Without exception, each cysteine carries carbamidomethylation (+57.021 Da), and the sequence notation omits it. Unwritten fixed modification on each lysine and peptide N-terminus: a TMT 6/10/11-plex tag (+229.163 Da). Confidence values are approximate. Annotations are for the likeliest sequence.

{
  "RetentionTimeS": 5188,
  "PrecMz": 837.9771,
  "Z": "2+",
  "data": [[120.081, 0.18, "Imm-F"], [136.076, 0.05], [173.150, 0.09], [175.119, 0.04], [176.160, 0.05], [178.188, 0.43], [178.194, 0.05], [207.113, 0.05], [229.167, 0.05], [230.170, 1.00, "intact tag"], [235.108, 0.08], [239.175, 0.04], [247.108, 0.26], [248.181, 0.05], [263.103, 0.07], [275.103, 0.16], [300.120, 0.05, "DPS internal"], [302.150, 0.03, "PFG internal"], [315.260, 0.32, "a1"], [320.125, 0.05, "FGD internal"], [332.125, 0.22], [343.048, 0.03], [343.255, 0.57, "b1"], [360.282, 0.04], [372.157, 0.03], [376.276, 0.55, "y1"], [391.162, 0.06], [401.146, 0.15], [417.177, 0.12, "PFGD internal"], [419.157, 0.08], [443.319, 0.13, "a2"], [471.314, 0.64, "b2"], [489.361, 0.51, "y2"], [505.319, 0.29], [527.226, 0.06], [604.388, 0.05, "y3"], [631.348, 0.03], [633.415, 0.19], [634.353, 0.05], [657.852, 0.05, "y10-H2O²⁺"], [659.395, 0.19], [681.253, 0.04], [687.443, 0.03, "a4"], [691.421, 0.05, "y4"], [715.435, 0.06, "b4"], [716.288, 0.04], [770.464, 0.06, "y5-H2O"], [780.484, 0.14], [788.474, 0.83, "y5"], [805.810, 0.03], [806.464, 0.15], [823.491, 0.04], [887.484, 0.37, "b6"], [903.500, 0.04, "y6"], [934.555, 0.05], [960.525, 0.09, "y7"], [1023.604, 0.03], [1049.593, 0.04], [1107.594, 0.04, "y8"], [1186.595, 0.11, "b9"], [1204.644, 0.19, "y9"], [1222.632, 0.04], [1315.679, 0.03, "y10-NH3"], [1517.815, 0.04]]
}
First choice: LQPFGDPSDLK
Confidence in the match: 0.99
Modifications: only the fixed ones
Elemental formula: C71[13C]8H125N15[15N]2O22
Calculated monoisotopic mass: 1673.9394 Da
Mass error: +0.1 ppm
Matched intensity: 63%
Backbone bonds with an ion: 10 of 10
Source protein: Protein ABHD15 (ABHD15, Q6UXT9)
Location: 206-216
Species: Homo sapiens
Measured neutral mass: 1673.940 Da
Order not fixed by the main ion series: none

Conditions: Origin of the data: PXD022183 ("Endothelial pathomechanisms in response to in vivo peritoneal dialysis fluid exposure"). The biological material was derived from Homo sapiens. The sample was digested using trypsin. Instrument: Q Exactive, HCD.